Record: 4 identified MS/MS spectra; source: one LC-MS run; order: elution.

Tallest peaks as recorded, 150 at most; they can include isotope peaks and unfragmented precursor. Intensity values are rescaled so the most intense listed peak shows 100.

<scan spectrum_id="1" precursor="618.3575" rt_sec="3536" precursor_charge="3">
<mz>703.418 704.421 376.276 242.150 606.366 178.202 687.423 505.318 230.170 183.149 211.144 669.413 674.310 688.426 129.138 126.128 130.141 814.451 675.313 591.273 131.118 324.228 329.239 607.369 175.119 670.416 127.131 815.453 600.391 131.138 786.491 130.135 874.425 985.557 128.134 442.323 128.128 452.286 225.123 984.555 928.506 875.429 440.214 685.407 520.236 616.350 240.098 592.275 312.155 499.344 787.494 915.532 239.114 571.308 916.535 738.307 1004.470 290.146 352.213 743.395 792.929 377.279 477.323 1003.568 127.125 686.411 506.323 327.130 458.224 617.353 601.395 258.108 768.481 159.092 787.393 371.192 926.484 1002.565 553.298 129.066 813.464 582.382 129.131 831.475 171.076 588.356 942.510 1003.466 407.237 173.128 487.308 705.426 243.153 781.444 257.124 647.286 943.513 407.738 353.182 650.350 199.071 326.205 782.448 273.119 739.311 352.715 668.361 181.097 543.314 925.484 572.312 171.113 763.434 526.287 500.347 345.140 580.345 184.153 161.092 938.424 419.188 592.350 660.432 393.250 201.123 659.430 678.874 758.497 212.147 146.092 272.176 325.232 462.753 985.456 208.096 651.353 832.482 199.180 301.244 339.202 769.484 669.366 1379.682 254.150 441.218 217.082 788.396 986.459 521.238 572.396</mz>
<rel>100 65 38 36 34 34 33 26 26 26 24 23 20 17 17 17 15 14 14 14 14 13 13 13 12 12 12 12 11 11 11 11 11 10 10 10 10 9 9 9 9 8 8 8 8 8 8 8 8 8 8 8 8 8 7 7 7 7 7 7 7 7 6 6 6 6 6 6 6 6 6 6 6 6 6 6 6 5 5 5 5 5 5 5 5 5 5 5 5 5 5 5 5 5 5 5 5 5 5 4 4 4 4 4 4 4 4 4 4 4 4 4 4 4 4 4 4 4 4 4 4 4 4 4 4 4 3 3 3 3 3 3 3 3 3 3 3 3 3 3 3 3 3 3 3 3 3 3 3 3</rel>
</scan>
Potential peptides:
- LQESLPILQQPTEK[+229.1629] (0.99)
PTMs: a TMT 6/10/11-plex tag on K14
Chemical formula: C80[13C]4H142N19[15N]O26
Interpreted peaks: 126.128 reporter ion, 127.125 reporter ion, 127.131 reporter ion, 128.128 reporter ion, 128.134 reporter ion, 129.131 reporter ion, 129.138 reporter ion, 130.135 reporter ion, 130.141 reporter ion, 131.138 reporter ion, 225.123 b2-NH3, 230.170 cleaved tag, 242.150 b2, 243.153 b2 isotope, 324.228 LPI internal, 325.232 LPI internal isotope, 327.130 QES-H2O internal, 345.140 QES internal, 352.213 y4++, 352.715 y4++ isotope, 353.182 b3-H2O, 371.192 b3, 376.276 y1, 377.279 y1 isotope, 407.237 y5-H2O++, 407.738 y5-H2O++ isotope, 440.214 b4-H2O, 441.218 b4-H2O isotope, 452.286 PILQ internal, 458.224 b4, 487.308 y2-H2O, 505.318 y2, 506.323 y2 isotope, 543.314 a5, 553.298 b5-H2O, 571.308 b5, 572.312 b5 isotope, 580.345 PILQQ internal, 588.356 y3-H2O, 606.366 y3, 607.369 y3 isotope, 650.350 b6-H2O, 651.353 b6-H2O isotope, 668.361 b6, 669.366 b6 isotope, 685.407 y4-H2O, 686.411 y4-H2O isotope, 703.418 y4, 704.421 y4 isotope, 705.426 y4 2nd isotope, 763.434 b7-H2O, 781.444 b7, 782.448 b7 isotope, 813.464 y5-H2O, 814.451 y5-NH3, 815.453 y5-NH3 isotope, 831.475 y5, 832.482 y5 isotope, 942.510 y6-NH3, 943.513 y6-NH3 isotope

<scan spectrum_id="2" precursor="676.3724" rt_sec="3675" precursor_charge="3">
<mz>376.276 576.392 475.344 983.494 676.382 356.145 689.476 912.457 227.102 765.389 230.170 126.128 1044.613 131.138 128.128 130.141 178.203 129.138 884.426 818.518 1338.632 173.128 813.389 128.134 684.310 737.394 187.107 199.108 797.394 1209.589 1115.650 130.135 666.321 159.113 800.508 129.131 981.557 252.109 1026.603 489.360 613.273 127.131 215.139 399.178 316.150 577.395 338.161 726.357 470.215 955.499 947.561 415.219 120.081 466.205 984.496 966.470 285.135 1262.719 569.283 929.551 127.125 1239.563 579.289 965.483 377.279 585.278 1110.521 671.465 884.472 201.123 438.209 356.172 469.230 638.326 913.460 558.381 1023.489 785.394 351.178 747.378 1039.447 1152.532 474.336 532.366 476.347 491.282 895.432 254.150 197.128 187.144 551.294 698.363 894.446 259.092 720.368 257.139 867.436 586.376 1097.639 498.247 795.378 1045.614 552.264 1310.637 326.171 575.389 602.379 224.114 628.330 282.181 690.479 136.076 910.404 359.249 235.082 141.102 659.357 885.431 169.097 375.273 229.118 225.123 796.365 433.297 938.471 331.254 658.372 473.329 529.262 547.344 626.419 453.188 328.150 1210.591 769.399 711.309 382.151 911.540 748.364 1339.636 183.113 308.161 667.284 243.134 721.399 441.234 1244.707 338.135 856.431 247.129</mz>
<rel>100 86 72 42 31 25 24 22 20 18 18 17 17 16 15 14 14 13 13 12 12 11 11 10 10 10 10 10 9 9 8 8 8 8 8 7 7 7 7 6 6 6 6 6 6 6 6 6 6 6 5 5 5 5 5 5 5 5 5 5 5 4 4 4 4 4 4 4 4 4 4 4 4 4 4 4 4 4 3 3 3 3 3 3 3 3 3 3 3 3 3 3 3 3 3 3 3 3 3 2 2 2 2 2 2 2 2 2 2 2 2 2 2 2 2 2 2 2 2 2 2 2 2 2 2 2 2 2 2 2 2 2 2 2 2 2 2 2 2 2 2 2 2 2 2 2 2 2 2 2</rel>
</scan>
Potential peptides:
- VSLDVNHFAPEELTVK[+229.1629] (0.99)
PTMs: a TMT 6/10/11-plex tag on K16
Chemical formula: C89[13C]4H148N21[15N]O28
Interpreted peaks: 120.081 imm. F, 126.128 reporter ion, 127.125 reporter ion, 127.131 reporter ion, 128.128 reporter ion, 128.134 reporter ion, 129.131 reporter ion, 129.138 reporter ion, 130.135 reporter ion, 130.141 reporter ion, 131.138 reporter ion, 159.113 a2, 169.097 b2-H2O, 173.128 SL-CO internal, 183.113 SL-H2O internal, 187.107 b2, 187.144 LT-CO internal, 197.128 LT-H2O internal, 199.108 PE-CO internal, 201.123 SL internal, 215.139 LT internal, 224.114 NH-CO internal, 225.123 EL-H2O internal, 227.102 PE internal, 229.118 LD internal, 230.170 cleaved tag, 243.134 EL internal, 252.109 NH internal, 257.139 HF-CO internal, 259.092 EE internal, 282.181 b3-H2O, 285.135 HF internal, 316.150 SLD internal, 338.135 PEE-H2O internal, 351.178 VNH internal, 356.145 PEE internal, 356.172 HFA internal, 359.249 y1-NH3, 376.276 y1, 377.279 y1 isotope, 399.178 NHF internal, 415.219 b4, 466.205 DVNH internal, 469.230 PEEL internal, 470.215 NHFA internal, 475.344 y2, 476.347 y2 isotope, 498.247 VNHF internal, 558.381 y3-H2O, 576.392 y3, 577.395 y3 isotope, 628.330 b6, 671.465 y4-H2O, 689.476 y4, 690.479 y4 isotope, 726.357 b13++, 737.394 a7, 747.378 b7-H2O, 748.364 b7-NH3, 765.389 b7, 800.508 y5-H2O, 818.518 y5, 894.446 b8-H2O, 895.432 b8-NH3, 912.457 b8, 913.460 b8 isotope, 929.551 y6-H2O, 947.561 y6, 955.499 a9, 965.483 b9-H2O, 966.470 b9-NH3, 983.494 b9, 984.496 b9 isotope, 1026.603 y7-H2O, 1044.613 y7, 1045.614 y7 isotope, 1097.639 y8-H2O, 1115.650 y8, 1209.589 b11, 1210.591 b11 isotope, 1244.707 y9-H2O, 1262.719 y9, 1310.637 a12, 1338.632 b12, 1339.636 b12 isotope

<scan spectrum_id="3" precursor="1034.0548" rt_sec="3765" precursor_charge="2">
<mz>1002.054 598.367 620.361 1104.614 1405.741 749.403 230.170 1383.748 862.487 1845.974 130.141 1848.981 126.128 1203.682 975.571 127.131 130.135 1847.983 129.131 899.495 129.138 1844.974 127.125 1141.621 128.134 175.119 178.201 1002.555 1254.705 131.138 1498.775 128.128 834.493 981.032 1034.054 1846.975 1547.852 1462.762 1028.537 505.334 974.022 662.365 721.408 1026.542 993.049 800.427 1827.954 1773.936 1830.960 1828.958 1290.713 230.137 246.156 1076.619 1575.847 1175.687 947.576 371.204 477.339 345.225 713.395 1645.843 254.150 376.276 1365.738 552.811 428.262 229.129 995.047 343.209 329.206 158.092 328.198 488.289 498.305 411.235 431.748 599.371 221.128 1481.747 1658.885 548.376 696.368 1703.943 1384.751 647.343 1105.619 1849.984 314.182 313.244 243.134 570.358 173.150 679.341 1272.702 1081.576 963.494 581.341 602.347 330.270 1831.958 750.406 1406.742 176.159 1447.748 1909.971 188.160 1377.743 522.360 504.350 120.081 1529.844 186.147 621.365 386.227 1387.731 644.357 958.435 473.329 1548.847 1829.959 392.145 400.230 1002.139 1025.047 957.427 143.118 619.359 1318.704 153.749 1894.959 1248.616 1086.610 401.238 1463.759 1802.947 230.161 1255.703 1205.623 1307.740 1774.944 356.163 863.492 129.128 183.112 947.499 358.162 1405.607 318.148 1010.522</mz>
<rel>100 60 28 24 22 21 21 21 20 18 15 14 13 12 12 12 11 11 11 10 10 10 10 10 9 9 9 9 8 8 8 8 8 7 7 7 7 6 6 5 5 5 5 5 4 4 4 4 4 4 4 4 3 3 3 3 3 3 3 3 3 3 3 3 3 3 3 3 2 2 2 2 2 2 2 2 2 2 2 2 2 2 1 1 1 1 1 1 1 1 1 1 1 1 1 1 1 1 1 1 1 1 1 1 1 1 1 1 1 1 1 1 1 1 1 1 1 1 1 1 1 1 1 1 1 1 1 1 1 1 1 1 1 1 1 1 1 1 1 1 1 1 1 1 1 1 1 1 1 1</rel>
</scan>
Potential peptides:
- K[+229.1629]FDEILEVSDGIM[+15.9949]VAR (0.95)
PTMs: a TMT 6/10/11-plex tag on K1 and oxidation on M13
Chemical formula: C88[13C]4H152N21[15N]O29S
Interpreted peaks: 120.081 imm. F, 126.128 reporter ion, 127.125 reporter ion, 127.131 reporter ion, 128.128 reporter ion, 128.134 reporter ion, 129.128 reporter ion, 129.131 reporter ion, 129.138 reporter ion, 130.135 reporter ion, 130.141 reporter ion, 131.138 reporter ion, 158.092 y1-NH3, 175.119 y1, 229.129 y2-NH3, 230.170 cleaved tag, 246.156 y2, 318.148 GIM[+15.9949] internal, 328.198 y3-NH3, 330.270 a1, 345.225 y3, 358.162 DEI internal, 392.145 FDE internal, 428.262 y4-CH4SO, 477.339 a2, 505.334 b2, 598.367 y6-CH4SO, 599.371 y6-CH4SO isotope, 602.347 b8++, 620.361 b3, 621.365 b3 isotope, 662.365 y6, 713.395 y7-CH4SO, 721.408 a4, 749.403 b4, 750.406 b4 isotope, 800.427 y8-CH4SO, 834.493 a5, 862.487 b5, 863.492 b5 isotope, 899.495 y9-CH4SO, 947.576 a6, 963.494 y9, 975.571 b6, 1002.054 prec-CH4SO++, 1002.555 prec-CH4SO++ isotope, 1025.047 prec-H2O++, 1028.537 y10-CH4SO, 1034.054 prec++, 1076.619 a7, 1086.610 b7-H2O, 1104.614 b7, 1105.619 b7 isotope, 1141.621 y11-CH4SO, 1175.687 a8, 1203.682 b8, 1205.623 y11, 1254.705 y12-CH4SO, 1255.703 y12-CH4SO isotope, 1272.702 b9-H2O, 1290.713 b9, 1318.704 y12, 1377.743 a10, 1383.748 y13-CH4SO, 1384.751 y13-CH4SO isotope, 1387.731 b10-H2O, 1405.741 b10, 1406.742 b10 isotope, 1447.748 y13, 1462.762 b11, 1463.759 b11 isotope, 1498.775 y14-CH4SO, 1547.852 a12, 1548.847 a12 isotope, 1575.847 b12, 1645.843 y15-CH4SO, 1658.885 b13-CH4SO

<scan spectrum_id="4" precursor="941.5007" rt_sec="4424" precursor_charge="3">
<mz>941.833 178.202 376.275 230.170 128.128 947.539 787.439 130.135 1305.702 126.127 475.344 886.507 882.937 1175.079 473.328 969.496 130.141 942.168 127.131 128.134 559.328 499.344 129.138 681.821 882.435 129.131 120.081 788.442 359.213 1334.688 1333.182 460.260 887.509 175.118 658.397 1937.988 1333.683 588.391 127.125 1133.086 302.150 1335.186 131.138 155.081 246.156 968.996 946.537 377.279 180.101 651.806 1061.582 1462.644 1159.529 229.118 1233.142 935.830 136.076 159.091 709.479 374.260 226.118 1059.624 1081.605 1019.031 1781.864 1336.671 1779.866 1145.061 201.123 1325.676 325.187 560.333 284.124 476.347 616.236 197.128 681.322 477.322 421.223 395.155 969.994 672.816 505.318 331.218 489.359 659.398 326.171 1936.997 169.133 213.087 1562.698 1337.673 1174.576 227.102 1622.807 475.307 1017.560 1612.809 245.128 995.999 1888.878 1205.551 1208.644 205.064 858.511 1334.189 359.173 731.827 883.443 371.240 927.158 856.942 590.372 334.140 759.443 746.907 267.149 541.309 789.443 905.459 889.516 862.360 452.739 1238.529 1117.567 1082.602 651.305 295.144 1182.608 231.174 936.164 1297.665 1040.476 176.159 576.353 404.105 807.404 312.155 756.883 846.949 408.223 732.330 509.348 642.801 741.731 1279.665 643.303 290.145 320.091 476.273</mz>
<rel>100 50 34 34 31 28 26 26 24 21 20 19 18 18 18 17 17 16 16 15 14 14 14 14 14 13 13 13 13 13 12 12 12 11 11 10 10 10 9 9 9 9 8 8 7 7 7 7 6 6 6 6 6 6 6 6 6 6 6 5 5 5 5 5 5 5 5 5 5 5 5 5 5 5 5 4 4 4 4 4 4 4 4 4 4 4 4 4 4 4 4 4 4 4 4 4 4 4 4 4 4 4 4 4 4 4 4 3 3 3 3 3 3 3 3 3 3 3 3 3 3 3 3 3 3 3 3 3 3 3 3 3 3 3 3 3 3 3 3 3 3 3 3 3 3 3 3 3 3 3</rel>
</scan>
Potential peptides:
- [+229.1629]-ETVVEVPQVTWEDIGGLEDVK[+229.1629], carrying a sodium ion in place of a proton (+21.982 Da) at an undetermined site (0.90)
Interpreted peaks: 126.127 reporter ion, 127.125 reporter ion, 127.131 reporter ion, 128.128 reporter ion, 128.134 reporter ion, 129.131 reporter ion, 129.138 reporter ion, 130.135 reporter ion, 130.141 reporter ion, 131.138 reporter ion, 159.091 imm. W, 230.170 cleaved tag, 231.174 cleaved tag isotope, 325.187 VPQ internal, 326.171 EVP internal, 331.218 a1, 359.213 b1, 376.275 y1, 377.279 y1 isotope, 460.260 b2, 475.344 y2, 476.347 y2 isotope, 559.328 b3, 560.333 b3 isotope, 590.372 y3, 658.397 b4, 659.398 b4 isotope, 759.443 a5, 787.439 b5, 788.442 b5 isotope, 789.443 b5 2nd isotope, 858.511 a6, 886.507 b6, 887.509 b6 isotope, 889.516 y6, 935.830 prec-NH3+++, 936.164 prec-NH3+++ isotope, 946.537 y7, 968.996 y15++, 1059.624 y8, 1325.676 y10, 1612.809 y12, 1936.997 y15

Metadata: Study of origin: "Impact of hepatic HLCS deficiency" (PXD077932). In terms of species, the sample is from Mus musculus. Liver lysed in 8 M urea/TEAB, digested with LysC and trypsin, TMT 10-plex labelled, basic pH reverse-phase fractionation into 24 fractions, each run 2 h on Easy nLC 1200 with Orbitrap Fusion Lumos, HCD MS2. enzyme=trypsin. The instrument was Orbitrap Fusion Lumos, and the fragmentation method was HCD.